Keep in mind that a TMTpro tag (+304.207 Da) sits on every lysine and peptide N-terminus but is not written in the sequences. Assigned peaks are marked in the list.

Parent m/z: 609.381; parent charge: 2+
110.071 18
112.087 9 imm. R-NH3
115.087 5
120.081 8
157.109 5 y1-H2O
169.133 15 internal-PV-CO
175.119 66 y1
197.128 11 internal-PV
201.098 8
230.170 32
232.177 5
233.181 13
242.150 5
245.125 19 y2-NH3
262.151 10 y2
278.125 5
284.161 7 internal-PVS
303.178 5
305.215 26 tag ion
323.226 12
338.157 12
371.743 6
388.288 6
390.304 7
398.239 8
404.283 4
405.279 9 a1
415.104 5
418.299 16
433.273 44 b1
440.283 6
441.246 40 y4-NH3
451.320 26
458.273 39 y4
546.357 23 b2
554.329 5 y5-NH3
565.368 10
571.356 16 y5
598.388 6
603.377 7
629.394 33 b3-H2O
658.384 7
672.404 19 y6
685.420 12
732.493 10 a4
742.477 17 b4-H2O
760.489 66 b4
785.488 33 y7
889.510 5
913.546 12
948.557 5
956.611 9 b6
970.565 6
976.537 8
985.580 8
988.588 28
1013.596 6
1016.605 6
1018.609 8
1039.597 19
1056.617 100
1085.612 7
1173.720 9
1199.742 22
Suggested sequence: QLTLPVSR, probability 99%
Modified residues: only the fixed ones | Formula: C48[13C]7H97N13[15N]2O15 | Theoretical neutral mass: 1216.7464 Da | Share of listed intensity explained: 51% | Bond coverage: 6 of 7 | Protein: Man(5)GlcNAc(2)-PP-dolichol translocation protein RFT1 (Rft1, Q8C3B8) | Organism: Mus musculus | Neutral mass: 1216.747 Da | Order not fixed by the main ion series: P5-V6

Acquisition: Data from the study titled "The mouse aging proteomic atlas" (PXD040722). Species sampled: Mus musculus. Experimental condition: strain: C57BL/6J; genotype: wild type; mixed in run: ages 6, 15, 24 and 30 months. Proteolytic enzyme: trypsin. The data come from Orbitrap Fusion Lumos.